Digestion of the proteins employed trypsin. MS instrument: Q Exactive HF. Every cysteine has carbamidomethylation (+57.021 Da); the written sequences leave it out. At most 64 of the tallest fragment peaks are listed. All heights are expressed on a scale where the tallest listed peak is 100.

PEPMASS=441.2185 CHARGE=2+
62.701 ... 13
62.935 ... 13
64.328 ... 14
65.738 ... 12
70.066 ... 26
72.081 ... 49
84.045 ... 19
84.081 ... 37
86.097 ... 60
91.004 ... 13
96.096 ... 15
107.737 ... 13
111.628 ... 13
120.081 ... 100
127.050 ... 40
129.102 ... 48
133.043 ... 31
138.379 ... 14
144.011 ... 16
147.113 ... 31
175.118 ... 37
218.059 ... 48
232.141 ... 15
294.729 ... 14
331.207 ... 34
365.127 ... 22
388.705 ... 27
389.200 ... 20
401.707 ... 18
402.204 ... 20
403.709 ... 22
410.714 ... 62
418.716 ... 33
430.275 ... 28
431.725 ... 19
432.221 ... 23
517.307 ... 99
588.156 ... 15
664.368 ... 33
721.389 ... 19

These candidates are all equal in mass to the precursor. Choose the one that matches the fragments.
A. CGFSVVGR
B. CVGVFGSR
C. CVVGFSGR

Final answer: A, CGFSVVGR.

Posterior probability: 99%
Annotated peaks:
72.081  immonium V
120.081  immonium F
133.043  a_1
175.118  y_1
218.059  b_2
232.141  y_2
331.207  y_3
365.127  b_3
430.275  y_4
432.221  prec-H2O++
517.307  y_5
664.368  y_6
721.389  y_7